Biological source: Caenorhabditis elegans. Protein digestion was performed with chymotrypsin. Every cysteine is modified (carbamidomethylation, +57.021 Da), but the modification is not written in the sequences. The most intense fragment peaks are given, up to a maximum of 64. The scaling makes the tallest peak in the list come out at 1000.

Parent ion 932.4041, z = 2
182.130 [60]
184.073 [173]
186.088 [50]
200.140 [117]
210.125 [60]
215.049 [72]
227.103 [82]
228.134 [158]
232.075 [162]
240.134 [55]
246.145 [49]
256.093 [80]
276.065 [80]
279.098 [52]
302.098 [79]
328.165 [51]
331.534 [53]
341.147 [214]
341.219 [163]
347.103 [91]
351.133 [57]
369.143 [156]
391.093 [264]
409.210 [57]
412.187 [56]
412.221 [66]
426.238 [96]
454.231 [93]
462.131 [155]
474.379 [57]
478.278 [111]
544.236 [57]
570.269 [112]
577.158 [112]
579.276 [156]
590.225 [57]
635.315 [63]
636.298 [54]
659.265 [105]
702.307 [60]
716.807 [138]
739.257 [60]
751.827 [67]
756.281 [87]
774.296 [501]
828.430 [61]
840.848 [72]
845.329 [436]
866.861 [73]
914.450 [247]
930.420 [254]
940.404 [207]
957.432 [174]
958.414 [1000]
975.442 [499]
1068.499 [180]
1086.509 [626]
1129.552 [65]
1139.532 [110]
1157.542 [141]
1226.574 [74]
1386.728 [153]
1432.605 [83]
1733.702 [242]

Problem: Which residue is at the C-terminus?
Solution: L/I, that is, leucine or isoleucine.

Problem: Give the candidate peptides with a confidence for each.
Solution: EEERDDALKACDDANI (99%)

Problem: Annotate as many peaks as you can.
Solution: 186.088 (int. AN), 200.140 (int. KA), 228.134 (y2-H2O), 232.075 (int. AC), 246.145 (y2), 276.065 (int. CD), 302.098 (int. DDA), 347.103 (int. ACD), 391.093 (int. CDD), 462.131 (int. ACDD), 544.236 (b4), 570.269 (b10-H2O++), 579.276 (b10++), 659.265 (b5), 716.807 (b12++), 756.281 (b6-H2O), 774.296 (b6), 845.329 (b7), 866.861 (b15++), 930.420 (a8), 940.404 (b8-H2O), 958.414 (b8), 1068.499 (b9-H2O), 1086.509 (b9), 1129.552 (a10), 1139.532 (b10-H2O), 1157.542 (b10), 1432.605 (b12)

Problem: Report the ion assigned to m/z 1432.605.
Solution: For m/z 1432.605, the assignment is b12: the first 12 residues (EEERDDALKACD), charge 1+.

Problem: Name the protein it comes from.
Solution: Malate dehydrogenase, cytoplasmic (mdh-1, Q9UAV5), residues 321 to 336.

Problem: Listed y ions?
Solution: y2.